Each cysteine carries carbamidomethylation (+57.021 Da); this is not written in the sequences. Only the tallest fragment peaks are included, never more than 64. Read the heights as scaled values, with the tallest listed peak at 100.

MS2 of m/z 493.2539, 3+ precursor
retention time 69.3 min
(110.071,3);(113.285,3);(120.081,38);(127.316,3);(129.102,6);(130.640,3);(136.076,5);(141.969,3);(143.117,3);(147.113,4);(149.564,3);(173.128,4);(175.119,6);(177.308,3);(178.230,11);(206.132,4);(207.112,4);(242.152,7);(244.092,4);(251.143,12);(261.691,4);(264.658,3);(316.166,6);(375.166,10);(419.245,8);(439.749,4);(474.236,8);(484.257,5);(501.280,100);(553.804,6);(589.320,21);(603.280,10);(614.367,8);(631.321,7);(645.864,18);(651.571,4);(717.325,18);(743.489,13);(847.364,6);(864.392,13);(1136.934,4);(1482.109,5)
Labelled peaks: 120.081 -> immonium F, 136.076 -> immonium Y, 175.119 -> y1, 244.092 -> internal EN, 251.143 -> y4 2+, 375.166 -> b3, 474.236 -> b4, 484.257 -> y4-NH3, 501.280 -> y4, 603.280 -> b5, 614.367 -> y5, 717.325 -> b6, 847.364 -> b7-NH3, 864.392 -> b7
Interpretation: PYNVENFIPQTR [high, 99%]
PTMs: none
Molecular formula: C67H100N18O20
Share of listed intensity explained: 59%
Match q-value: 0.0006
Neutral mass: 1476.740 Da

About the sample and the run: The protease used was trypsin. MS/MS on Orbitrap Fusion Lumos, fragmentation by HCD.